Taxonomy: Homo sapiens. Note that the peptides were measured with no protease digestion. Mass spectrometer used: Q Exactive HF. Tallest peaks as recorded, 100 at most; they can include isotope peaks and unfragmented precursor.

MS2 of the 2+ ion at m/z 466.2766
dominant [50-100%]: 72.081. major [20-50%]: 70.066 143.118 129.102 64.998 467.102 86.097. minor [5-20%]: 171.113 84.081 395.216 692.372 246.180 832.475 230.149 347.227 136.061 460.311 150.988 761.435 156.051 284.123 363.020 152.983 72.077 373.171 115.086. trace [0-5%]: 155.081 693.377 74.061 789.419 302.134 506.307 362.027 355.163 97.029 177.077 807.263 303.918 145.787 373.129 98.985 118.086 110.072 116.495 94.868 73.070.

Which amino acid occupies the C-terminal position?
Valine, i.e. V.

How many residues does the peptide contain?
Number of residues: 9.

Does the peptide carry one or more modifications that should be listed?
No modification to report.

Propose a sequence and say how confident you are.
{"VADSVLTKV": "high, 99%"}

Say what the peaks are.
118.086 [y1], 246.180 [y2], 347.227 [y3], 460.311 [y4], 761.435 [y7], 832.475 [y8], 171.113 [b2], 373.171 [b4], 355.163 [b4-18], 143.118 [a2], 230.149 [internal TK], 284.123 [internal DSV-18], 302.134 [internal DSV], 72.081 [V immonium], 74.061 [T immonium], 84.081 [K-17 immonium], 86.097 [L/I immonium]

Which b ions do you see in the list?
b2 and b4.